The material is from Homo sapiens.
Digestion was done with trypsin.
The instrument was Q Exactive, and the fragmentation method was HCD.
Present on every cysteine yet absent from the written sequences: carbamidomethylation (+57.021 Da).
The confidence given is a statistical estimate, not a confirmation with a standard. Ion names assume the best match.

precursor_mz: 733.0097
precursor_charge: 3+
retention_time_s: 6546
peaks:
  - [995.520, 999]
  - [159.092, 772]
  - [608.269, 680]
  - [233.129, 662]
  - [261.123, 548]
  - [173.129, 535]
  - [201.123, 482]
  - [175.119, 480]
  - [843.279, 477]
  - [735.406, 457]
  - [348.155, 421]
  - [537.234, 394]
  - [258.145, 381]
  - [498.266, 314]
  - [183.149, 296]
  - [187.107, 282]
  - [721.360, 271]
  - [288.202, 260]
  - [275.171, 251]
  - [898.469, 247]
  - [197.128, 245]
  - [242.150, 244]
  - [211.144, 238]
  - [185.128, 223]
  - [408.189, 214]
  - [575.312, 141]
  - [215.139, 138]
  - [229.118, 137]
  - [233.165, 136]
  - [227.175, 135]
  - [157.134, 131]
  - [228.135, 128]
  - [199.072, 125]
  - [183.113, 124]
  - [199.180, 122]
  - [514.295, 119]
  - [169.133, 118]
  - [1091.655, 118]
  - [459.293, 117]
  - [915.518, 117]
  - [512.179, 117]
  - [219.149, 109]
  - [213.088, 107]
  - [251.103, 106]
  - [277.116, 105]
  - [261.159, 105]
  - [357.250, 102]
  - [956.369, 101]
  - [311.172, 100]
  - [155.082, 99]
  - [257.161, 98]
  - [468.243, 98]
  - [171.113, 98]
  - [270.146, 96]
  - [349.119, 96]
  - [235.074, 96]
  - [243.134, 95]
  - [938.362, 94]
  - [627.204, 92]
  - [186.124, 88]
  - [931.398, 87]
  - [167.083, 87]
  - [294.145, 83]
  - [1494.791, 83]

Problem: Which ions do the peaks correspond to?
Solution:
275.171 → y2 +QK
459.293 → y4 +AI
735.406 → y6 +FE
898.469 → y7 +Y
995.520 → y8 +P
498.266 → y8 2+
235.074 → b2 +M(+15.99)S
349.119 → b3 +N
512.179 → b4 +Y
627.204 → b5 +D
843.279 → b7 +TD
956.369 → b8 +L
257.161 → y2-H2O
258.145 → y2-NH3
938.362 → b8-H2O
348.155 → int. FEA
408.189 → int. PYF
537.234 → int. PYFE
608.269 → int. PYFEA
721.360 → int. PYFEAI

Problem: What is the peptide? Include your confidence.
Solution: M(+15.99)SNYDTDLFVPYFEAIQK 0.99

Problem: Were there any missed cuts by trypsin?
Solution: None were missed.

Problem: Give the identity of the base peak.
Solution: Peak m/z 995.520 -> y8: the last 8 residues (PYFEAIQK), charge 1+.

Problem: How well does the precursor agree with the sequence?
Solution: With a calculated m/z of 733.0101, the error comes to -0.6 ppm.